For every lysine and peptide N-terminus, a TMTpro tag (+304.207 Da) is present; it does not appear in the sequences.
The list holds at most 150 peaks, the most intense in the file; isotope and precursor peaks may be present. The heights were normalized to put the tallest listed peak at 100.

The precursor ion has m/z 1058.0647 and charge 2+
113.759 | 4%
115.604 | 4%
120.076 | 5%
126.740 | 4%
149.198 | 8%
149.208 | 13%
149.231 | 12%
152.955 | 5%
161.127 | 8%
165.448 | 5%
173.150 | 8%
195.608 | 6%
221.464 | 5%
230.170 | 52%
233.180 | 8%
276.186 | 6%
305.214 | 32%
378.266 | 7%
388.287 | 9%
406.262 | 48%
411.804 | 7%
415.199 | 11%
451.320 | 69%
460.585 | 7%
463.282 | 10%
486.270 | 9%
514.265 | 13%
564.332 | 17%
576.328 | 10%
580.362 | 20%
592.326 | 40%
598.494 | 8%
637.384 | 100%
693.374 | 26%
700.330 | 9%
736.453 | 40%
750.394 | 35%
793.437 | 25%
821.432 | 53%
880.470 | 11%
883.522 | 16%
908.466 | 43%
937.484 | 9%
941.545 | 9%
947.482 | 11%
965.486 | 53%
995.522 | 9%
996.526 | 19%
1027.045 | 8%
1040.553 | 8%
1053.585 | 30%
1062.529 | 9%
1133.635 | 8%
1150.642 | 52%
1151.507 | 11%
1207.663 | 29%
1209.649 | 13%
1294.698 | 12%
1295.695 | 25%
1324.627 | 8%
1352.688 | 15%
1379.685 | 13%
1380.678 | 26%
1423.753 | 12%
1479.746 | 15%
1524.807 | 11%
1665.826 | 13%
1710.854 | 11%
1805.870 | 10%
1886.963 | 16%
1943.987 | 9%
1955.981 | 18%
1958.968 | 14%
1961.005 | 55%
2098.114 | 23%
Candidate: TGETGASGPP[Oxidation]GFVGEK 75% or other 25%
Precursor neutral mass: 2114.115 Da
Fragment ions:
451.320: y1+
580.362: y2+
637.384: y3+
736.453: y4+
883.522: y5+
1053.585: y7+
1150.642: y8+
1207.663: y9+
1294.698: y10+
406.262: b1+
463.282: b2+
592.326: b3+
693.374: b4+
750.394: b5+
821.432: b6+
908.466: b7+
965.486: b8+
1062.529: b9+
1379.685: b12+
947.482: b8-H2O+
378.266: a1+
564.332: a3+
793.437: a6+
880.470: a7+
937.484: a8+
415.199: internal PP[Oxidation]GF
514.265: internal PP[Oxidation]GFV
305.214: tag ion

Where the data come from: The analysed material came from Mus musculus. Conditions of this sample: strain: C57BL/6J; genotype: wild type; mixed in run: ages 6, 15, 24 and 30 months. Protein cleavage by trypsin. Instrument for these spectra: Orbitrap Fusion Lumos.